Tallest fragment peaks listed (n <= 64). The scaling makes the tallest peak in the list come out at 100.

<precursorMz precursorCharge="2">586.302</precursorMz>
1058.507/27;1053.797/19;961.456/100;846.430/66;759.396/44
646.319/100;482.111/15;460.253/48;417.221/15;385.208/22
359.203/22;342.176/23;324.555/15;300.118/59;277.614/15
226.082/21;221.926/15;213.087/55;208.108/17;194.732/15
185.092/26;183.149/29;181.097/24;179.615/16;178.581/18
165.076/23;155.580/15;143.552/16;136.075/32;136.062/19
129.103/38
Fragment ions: {"y3": 359.203, "y4": 460.253, "y6": 646.319, "y7": 759.396, "y8": 846.430, "y9": 961.456, "y10": 1058.507, "y3-NH3": 342.176, "a2": 183.149, "int. PS": 185.092, "int. PD": 213.087, "int. PDS": 300.118}
Proposed peptide: LPDSLGETPSR, probability 99%
Molecular formula: C49H82N14O19
Monoisotopic mass: 1170.5881 Da
Bonds covered: 7 of 10

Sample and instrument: Recorded for this sample: strain: CEA10; material: resting conidia. The digesting enzyme was trypsin. Recorded on Q Exactive.